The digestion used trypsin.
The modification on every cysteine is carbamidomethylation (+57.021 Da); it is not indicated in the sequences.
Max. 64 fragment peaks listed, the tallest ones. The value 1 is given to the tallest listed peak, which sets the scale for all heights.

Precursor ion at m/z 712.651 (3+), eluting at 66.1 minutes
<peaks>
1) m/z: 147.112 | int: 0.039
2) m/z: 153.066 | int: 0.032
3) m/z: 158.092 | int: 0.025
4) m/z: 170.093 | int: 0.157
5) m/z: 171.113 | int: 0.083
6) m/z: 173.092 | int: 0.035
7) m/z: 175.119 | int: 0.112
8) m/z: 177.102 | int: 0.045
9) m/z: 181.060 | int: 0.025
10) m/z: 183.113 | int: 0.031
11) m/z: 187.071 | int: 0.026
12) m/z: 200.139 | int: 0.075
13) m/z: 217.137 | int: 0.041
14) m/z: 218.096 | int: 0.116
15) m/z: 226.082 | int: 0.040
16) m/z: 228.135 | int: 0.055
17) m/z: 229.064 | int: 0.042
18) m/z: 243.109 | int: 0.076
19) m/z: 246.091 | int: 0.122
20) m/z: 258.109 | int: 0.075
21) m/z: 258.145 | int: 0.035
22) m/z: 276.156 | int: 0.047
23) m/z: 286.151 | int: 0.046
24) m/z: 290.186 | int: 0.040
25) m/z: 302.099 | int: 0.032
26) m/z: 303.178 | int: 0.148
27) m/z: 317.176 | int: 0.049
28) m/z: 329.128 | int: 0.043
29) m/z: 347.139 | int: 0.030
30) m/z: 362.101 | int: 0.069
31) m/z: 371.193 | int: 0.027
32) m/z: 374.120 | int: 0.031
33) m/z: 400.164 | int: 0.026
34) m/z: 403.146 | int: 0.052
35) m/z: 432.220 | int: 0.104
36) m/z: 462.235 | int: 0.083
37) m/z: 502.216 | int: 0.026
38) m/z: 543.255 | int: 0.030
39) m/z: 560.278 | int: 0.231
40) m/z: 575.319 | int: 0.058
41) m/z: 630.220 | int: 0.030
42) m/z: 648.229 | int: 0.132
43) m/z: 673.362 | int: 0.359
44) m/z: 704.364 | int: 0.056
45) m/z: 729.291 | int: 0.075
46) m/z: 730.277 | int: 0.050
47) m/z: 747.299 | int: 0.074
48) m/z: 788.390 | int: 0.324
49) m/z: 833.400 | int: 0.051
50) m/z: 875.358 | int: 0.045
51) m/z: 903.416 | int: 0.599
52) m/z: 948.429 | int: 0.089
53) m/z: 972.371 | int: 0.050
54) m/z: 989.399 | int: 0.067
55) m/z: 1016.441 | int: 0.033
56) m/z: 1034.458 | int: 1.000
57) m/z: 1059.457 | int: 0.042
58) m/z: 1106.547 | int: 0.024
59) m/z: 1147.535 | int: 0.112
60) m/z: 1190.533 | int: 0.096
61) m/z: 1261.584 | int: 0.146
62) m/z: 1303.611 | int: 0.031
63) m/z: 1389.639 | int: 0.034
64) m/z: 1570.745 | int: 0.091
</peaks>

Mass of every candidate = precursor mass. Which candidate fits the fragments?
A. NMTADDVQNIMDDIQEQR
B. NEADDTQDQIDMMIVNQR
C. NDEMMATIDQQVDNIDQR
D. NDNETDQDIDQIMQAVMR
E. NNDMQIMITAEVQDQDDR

Answer: A

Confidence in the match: secure
Ions assigned: 158.092 y(1)-NH3 | 173.092 internal TA | 175.119 y(1) | 187.071 internal AD | 200.139 internal VQ-CO | 218.096 a(2) | 228.135 internal VQ | 229.064 b(2)-NH3 | 243.109 internal QN | 246.091 b(2) | 258.109 internal QE | 286.151 y(2)-NH3 | 302.099 internal ADD | 303.178 y(2) | 329.128 b(3)-H2O | 347.139 b(3) | 362.101 internal MDD | 371.193 internal IQE | 400.164 b(4)-H2O | 403.146 internal TADD | 432.220 y(3) | 543.255 y(4)-NH3 | 560.278 y(4) | 630.220 b(6)-H2O | 648.229 b(6) | 673.362 y(5) | 729.291 b(7)-H2O | 730.277 b(7)-NH3 | 747.299 b(7) | 788.390 y(6) | 875.358 b(8) | 903.416 y(7) | 972.371 b(9)-NH3 | 989.399 b(9) | 1016.441 y(8)-H2O | 1034.458 y(8) | 1147.535 y(9) | 1261.584 y(10) | 1389.639 y(11)
Probable co-eluting peptide: AVIGEAYMLNQDEELWEK/3 at m/z 713.34, with 147.112 y(1) | 171.113 b(2) | 276.156 y(2) | 462.235 y(3) | 575.319 y(4) | 704.364 b(7) | 833.400 y(6) | 948.429 y(7) | 1190.533 y(9) | 1303.611 y(10)